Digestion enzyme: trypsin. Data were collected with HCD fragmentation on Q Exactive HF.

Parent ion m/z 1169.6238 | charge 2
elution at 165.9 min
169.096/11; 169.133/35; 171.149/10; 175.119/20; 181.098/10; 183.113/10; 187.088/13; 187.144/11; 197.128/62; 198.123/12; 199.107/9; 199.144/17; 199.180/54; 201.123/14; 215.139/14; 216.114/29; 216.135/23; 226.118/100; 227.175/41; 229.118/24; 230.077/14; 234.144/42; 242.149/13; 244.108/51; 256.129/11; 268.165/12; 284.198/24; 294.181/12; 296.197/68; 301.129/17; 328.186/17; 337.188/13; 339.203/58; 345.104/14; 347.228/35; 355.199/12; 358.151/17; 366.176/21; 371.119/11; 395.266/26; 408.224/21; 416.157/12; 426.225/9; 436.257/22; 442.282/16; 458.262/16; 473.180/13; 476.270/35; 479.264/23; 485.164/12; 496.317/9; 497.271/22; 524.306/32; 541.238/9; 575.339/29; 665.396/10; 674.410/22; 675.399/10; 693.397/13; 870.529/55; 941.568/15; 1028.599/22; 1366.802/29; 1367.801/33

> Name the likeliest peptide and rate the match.
ILGWNDDGTPQLSAPVVVELSK
Confidence in the match: firm, 99%

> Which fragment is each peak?
199.180 a2, 216.135 y2-18, 227.175 b2, 234.144 y2, 256.129 int. GTP, 268.165 int. APV, 284.198 b3, 296.197 int. PVV, 328.186 int. VVE, 339.203 int. PQL, 345.104 int. NDD, 347.228 y3, 355.199 int. SAPV, 358.151 int. GWN, 395.266 int. PVVV, 416.157 int. WND, 458.262 y4-18, 473.180 int. GWND, 476.270 y4, 497.271 int. PQLSA, 524.306 int. PVVVE, 575.339 y5, 674.410 y6, 675.399 y13-17^2+, 870.529 y8, 941.568 y9, 1028.599 y10, 1366.802 y13, 1367.801 y13 isotope

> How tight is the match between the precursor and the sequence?
Theoretical m/z 1169.6181; mass error +4.9 ppm.